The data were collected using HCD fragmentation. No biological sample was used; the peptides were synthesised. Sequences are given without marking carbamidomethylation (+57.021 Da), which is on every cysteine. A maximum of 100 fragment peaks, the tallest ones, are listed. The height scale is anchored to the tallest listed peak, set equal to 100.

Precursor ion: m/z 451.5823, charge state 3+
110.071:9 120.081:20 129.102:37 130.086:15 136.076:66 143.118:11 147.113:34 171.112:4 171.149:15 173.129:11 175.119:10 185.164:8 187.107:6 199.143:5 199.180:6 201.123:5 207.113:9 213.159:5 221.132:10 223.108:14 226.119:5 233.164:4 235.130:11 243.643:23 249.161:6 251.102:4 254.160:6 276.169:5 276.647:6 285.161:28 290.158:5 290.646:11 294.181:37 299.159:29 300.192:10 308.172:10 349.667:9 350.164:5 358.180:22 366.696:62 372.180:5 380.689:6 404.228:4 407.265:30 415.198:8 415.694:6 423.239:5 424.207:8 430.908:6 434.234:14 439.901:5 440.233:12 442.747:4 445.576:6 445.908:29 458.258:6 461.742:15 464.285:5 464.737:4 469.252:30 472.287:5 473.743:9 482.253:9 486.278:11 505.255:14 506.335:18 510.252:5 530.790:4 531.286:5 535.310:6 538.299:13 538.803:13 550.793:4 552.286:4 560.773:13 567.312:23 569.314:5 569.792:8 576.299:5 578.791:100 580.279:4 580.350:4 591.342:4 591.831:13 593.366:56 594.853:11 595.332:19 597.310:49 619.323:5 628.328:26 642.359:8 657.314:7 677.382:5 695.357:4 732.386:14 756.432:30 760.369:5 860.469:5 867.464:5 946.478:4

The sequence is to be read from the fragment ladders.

For the precursor at m/z 451.5823 in charge state 3+, the neutral mass is 1351.725 Da.

The y ladder begins at 19.018 (water plus a proton) and is read from the C-terminus:
y1 147.113: +128.095 = K
y2 294.181: +147.068 = F
y3 407.265: +113.084 = L/I
y4 506.335: +99.070 = V
y5 593.366: +87.031 = S
y6 756.432: +163.066 = Y
Last y ion to whole peptide (MH+): 596.30 = unidentified residues

In the b series, reading runs from the N-terminus and begins at a proton (1.007):
b2 254.160: +253.153 = a gap consistent with P + R
b4 469.252: +215.092 = a gap consistent with N + T, or Q + S
b5 597.310: +128.058 = Q
b6 760.369: +163.059 = Y
b8 946.478: +186.109 = a gap consistent with S + V
Mass difference, last b ion to MH+ minus H2O: 388.24 = unidentified residues

These singly charged ions give only part of the sequence: [253.153][215.092]QYSVLFK. L = Leu or Ile.

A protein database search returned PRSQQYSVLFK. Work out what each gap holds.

253.153 = PR (calculated 253.154)
215.092 = SQ (calculated 215.091)
Its calculated mass is 1351.725 Da, and the precursor gives 1351.725.

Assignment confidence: 99%
Labelled peaks: 120.081 [imm. F], 129.102 [y1-H2O], 130.086 [y1-NH3], 136.076 [imm. Y], 147.113 [y1], 185.164 [internal-VL-CO], 187.107 [internal-SV], 213.159 [internal-VL], 223.108 [internal-YS-CO], 235.130 [b4^2+], 251.102 [internal-YS], 254.160 [b2], 276.169 [y2-H2O], 290.646 [b5-NH3^2+], 294.181 [y2], 299.159 [b5^2+], 300.192 [internal-SVL], 372.180 [b6-NH3^2+], 380.689 [b6^2+], 407.265 [y3], 415.198 [b7-H2O^2+], 415.694 [b7-NH3^2+], 424.207 [b7^2+], 434.234 [y7-NH3^2+], 442.747 [y7^2+], 445.576 [prec-H2O^3+], 445.908 [prec-NH3^3+], 464.737 [b8-H2O^2+], 469.252 [b4], 473.743 [b8^2+], 506.335 [y4], 569.314 [a5], 580.279 [b5-NH3], 593.366 [y5], 597.310 [b5], 756.432 [y6], 760.369 [b6], 867.464 [y7-NH3], 946.478 [b8]